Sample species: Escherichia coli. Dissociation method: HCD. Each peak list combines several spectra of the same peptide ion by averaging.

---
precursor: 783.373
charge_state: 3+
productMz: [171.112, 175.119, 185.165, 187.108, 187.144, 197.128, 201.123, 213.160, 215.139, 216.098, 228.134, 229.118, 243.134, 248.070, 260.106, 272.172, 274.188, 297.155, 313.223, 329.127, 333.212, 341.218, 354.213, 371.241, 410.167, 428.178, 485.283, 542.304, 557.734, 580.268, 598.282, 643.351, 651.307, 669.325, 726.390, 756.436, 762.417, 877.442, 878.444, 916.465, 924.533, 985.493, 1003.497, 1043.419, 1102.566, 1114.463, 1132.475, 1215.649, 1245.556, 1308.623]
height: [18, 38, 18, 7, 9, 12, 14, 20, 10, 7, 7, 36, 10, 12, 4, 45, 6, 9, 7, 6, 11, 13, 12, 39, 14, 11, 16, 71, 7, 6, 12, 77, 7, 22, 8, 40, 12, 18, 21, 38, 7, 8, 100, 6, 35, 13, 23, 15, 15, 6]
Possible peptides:
- DGPSAGIAMC[Carbamidomethyl]TALVSC[Carbamidomethyl]LTGN[Deamidated]PVR: 0.90
Modified residues: carbamidomethylation on C10, carbamidomethylation on C16 and deamidation on N20 | Chemical formula: C96H162N28O34S3 | Calculated mass: 2347.0970 Da | Matched intensity: 24% | From protein: Lon protease (lon, P0A9M0) | Species: Escherichia coli | Residues the ladder does not order: D1-A5, G6-I7, M9-A12, V14-N20
Explained peaks: y1 (175.119), internal SAG (216.098), y2 (274.188), y3-NH3 (354.213), y3 (371.241), b5-H2O (410.167), b5 (428.178), b7-H2O (580.268), b7 (598.282), b8-H2O (651.307), b8 (669.325), b11-H2O (1043.419), b12-H2O (1114.463), b12 (1132.475), b13 (1245.556)